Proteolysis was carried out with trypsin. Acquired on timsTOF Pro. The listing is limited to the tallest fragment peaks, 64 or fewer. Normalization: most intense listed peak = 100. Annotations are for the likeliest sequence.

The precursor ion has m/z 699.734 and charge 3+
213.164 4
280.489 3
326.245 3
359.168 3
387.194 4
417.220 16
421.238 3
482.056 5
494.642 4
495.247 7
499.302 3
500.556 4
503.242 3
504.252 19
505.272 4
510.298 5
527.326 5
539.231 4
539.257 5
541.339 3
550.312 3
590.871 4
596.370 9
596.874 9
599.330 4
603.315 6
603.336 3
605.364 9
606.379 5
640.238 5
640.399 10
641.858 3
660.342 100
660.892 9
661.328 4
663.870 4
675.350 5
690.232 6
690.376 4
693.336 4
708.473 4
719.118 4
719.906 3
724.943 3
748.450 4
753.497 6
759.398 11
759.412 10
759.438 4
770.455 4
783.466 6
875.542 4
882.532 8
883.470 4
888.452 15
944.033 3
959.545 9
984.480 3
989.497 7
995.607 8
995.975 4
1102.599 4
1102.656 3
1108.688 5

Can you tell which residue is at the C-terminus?
Residue: arginine (R).

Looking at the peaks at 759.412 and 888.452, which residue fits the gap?
A gap of 129.040 fits glutamate (E), residue mass 129.043.

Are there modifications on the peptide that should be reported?
No, none to report.

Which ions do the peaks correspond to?
417.220  y4
504.252  y5 +S
603.315  y6 +V
660.342  y7 +G
759.412  y8 +V
888.452  y9 +E
989.497  y10 +T
495.247  y10 2+
1102.599  y11 +L
326.245  b3 +VLI
527.326  b5 +SN
640.399  b6 +L
753.497  b7 +L
882.532  b8 +E
995.607  b9 +L
1108.688  b10 +L
599.330  y12-H2O 2+
510.298  b5-NH3

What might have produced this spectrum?
VLISNLLELLTEVGVSGQGR
Assignment confidence: 99%

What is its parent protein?
Protein unc-45 homolog A (UNC45A, A0AAA9T3T4), residues 439 to 458.

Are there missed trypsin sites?
There are none.